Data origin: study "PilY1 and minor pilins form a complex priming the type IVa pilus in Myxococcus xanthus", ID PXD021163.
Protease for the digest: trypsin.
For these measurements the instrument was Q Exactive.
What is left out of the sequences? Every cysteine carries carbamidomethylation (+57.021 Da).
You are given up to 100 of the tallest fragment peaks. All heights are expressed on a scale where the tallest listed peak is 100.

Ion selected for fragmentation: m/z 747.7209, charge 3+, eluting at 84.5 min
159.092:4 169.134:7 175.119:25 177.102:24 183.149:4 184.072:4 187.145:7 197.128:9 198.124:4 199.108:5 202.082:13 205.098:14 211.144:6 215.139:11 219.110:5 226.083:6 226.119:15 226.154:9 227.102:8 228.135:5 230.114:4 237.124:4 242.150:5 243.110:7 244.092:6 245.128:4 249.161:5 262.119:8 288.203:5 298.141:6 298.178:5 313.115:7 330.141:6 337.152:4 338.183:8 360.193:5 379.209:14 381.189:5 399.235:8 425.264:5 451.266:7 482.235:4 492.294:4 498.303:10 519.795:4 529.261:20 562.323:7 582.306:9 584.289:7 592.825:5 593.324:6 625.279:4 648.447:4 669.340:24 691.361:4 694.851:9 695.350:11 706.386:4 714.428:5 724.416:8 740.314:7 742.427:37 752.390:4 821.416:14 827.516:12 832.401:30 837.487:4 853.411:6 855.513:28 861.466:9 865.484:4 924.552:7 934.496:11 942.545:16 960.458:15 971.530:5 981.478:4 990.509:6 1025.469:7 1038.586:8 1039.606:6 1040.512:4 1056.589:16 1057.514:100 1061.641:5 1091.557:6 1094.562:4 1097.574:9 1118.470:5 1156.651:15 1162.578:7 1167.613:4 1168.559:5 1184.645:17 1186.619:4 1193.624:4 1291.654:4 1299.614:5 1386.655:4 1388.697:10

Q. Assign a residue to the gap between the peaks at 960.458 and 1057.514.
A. Between the peaks lies a gap of 97.056, matching proline (P), for which the residue mass is 97.053.

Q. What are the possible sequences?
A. ELRVPFISNQPQYSMLYR
How sure: 99%

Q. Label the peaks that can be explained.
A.
169.134 VP-CO internal
175.119 y1
184.072 SN-H2O internal
197.128 VP internal
198.124 QP-CO internal
202.082 SN internal
215.139 a2
226.119 QP internal
243.110 NQ internal
245.128 PF internal
298.178 b5²⁺
330.141 SNQ internal
338.183 y2
399.235 b3
451.266 y3
498.303 b4
519.795 b9-H2O²⁺
529.261 y8²⁺
582.306 y4
584.289 y9-H2O²⁺
592.825 b10²⁺
593.324 b10²⁺ 13C
669.340 y5
714.428 a6
724.416 b6-H2O
742.427 b6
821.416 b14-H2O²⁺
827.516 a7
832.401 y6
855.513 b7
942.545 b8
960.458 y7
1038.586 b9-H2O
1056.589 b9
1057.514 y8
1156.651 a10
1167.613 b10-NH3
1168.559 y9-NH3
1184.645 b10
1299.614 y10
1386.655 y11

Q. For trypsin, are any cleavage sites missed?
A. Cleavage was missed after R3, for a total of 1.

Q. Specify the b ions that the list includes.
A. b3, b4, b5, b6, b7, b8, b9 and b10.